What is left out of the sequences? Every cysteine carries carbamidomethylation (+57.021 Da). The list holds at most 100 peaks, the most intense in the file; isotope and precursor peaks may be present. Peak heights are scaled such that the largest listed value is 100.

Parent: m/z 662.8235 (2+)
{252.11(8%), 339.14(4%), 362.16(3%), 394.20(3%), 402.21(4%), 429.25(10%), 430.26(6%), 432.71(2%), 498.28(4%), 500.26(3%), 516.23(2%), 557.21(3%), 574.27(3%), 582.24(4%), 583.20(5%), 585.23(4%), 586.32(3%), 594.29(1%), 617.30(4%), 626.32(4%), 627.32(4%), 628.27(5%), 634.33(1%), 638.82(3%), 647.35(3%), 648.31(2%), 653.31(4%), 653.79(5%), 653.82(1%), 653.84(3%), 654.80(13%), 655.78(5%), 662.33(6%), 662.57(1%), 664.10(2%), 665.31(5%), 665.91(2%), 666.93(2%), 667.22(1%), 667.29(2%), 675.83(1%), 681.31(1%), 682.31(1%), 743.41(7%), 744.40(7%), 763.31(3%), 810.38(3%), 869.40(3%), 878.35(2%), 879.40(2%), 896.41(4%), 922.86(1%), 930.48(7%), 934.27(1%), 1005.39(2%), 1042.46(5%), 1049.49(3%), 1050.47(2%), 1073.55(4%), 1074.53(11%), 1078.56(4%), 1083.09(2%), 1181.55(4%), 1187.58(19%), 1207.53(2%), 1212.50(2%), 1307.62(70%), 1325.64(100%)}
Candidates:
#1 HNSGWVQSPGQK (prob. 99%)
Modifications: none | Formula: C57H85N19O18 | Monoisotopic mass: 1323.6320 Da | Precursor mass error: +0.3 ppm | Bond coverage: 7 of 11 | Protein match: Candidate beta-glycosidase Glycoside hydrolase family 5 (Fjoh_2022, A5FIB3) | Protein's organism: Flavobacterium johnsoniae | Order not shown by the fragments: G4-W5, Q7-S8, P9-G10, Q11-K12
Explained peaks:
1187.58	y11
429.25	y4
252.11	b2
743.41	y7
896.41	b8
339.14	b3
627.32	y6-NH3
582.24	b5
626.32	y6-H2O
498.28	y5-H2O
1073.55	y10
1050.47	b10
594.29	y11(2+)
681.31	b6

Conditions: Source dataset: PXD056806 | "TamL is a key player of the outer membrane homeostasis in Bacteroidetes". Species: Flavobacterium johnsoniae. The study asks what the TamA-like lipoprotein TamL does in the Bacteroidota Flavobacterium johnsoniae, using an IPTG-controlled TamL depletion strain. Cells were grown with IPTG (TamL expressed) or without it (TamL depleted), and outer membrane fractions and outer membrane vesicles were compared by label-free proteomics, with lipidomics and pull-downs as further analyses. Recorded for this sample: medium: CYE medium. Digestion of the proteins employed trypsin. Instrument of acquisition: timsTOF Pro.